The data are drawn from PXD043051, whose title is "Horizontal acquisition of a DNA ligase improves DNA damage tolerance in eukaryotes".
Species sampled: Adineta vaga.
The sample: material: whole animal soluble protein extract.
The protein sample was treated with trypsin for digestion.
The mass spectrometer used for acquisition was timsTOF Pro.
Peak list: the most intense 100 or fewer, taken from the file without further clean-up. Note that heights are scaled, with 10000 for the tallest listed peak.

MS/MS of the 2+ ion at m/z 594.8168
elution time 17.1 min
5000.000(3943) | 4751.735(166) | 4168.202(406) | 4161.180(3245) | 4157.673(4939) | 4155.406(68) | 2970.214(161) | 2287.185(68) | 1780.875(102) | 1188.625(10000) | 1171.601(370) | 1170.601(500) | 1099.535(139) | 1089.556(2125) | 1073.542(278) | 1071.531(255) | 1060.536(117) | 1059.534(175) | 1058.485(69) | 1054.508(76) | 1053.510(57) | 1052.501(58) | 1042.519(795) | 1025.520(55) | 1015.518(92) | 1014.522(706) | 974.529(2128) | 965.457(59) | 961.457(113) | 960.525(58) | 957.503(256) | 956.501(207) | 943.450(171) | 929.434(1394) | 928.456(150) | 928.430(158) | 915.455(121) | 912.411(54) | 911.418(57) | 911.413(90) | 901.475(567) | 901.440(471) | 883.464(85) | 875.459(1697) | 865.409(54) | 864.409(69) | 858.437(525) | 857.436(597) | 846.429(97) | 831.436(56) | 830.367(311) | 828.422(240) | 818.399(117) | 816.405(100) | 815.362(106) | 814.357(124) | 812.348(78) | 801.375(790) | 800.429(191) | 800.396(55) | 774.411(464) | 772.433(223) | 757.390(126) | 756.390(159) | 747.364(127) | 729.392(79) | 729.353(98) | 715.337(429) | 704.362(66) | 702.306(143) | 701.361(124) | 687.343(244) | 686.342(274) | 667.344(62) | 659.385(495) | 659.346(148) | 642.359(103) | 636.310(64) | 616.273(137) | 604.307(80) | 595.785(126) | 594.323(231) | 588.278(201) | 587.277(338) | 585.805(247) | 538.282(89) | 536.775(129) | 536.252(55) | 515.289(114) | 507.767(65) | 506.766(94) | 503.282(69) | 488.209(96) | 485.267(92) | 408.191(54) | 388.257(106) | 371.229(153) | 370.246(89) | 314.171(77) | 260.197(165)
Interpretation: VDVTDRDQIK (almost certain)
Formula: C49H85N15O19 | Precursor mass error: +3.7 ppm | Protein: Oxidoreductase (EDS130_LOCUS7205, A0A816FLI3) | Position in protein: 54-63 | Precursor neutral mass: 1187.619 Da | Residues the ladder does not order: none
Peaks accounted for: prec at 1188.625, y8 at 974.529, y9 at 1089.556, y7 at 875.459, b8 at 929.434, b9 at 1042.519, b7 at 801.375, a9 at 1014.522, y5 at 659.385, a8 at 901.440, y6 at 774.411, b6 at 686.342, y8-NH3 at 957.503, prec-H2O²⁺ at 585.805, b6 isotope at 687.343, y2 at 260.197, y3-NH3 at 371.229, y3 at 388.257, y5-NH3 at 642.359, int. TDRD at 488.209, a9 isotope at 1015.518, y3-H2O at 370.246, b3 at 314.171, y4 at 503.282, b8-H2O at 911.418